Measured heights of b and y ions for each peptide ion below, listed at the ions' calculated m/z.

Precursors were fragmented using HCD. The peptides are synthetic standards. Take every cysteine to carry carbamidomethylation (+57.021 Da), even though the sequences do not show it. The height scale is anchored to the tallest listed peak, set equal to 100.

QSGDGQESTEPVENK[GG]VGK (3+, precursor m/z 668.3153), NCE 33
147.113 4 y1
204.134 16 y2
216.098 4 b2
273.119 2 b3
303.203 9 y3
388.146 3 b4
444.251 2 y7^2
445.168 9 b5
492.777 63 y8^2
545.341 9 y4
557.299 1 y9^2
573.226 9 b6
659.383 17 y5
702.269 8 b7
788.426 40 y6
789.301 2 b8
887.495 19 y7
890.349 3 b9
984.547 100 y8
1019.391 5 b10
1113.590 8 y9
1214.638 5 y10
1301.670 3 y11

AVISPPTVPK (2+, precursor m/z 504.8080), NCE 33
147.113 9 y1
171.113 43 b2
244.166 26 y2
271.171 2 y5^2
284.197 9 b3
319.697 51 y6^2
343.234 4 y3
363.213 2 y7^2
371.229 5 b4
444.282 1 y4
541.334 17 y5
565.334 1 b6
638.387 100 y6
725.419 58 y7
765.451 1 b8
838.503 32 y8

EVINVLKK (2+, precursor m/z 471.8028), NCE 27
147.113 42 y1
229.118 64 b2
275.208 35 y2
301.205 8 y5^2
342.202 5 b3
357.747 68 y6^2
388.292 38 y3
407.281 25 y7^2
456.245 6 b4
487.360 28 y4
555.314 9 b5
601.403 80 y5
668.398 2 b6
714.487 100 y6
796.493 4 b7
813.556 4 y7